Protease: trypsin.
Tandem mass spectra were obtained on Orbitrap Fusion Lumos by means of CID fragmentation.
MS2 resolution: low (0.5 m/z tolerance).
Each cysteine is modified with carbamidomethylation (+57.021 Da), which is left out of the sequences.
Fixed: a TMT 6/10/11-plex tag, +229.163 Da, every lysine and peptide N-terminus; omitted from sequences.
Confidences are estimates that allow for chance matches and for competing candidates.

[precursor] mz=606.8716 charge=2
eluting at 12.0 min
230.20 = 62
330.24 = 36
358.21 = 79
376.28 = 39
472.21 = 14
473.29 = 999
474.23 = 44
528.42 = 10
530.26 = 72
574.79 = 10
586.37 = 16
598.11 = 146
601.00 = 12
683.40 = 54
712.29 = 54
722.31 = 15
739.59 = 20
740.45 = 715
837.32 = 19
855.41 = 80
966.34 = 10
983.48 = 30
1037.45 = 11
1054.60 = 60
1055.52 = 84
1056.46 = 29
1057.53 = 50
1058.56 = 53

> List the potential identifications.
QDGPLPK
Conf.: confident, 99%

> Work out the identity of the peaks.
- 330.24: a1
- 376.28: y1
- 473.29: y2
- 474.23: y2 isotope
- 530.26: b3
- 586.37: y3
- 598.11: precursor-H2O++
- 683.40: y4
- 712.29: a5
- 740.45: y5
- 855.41: y6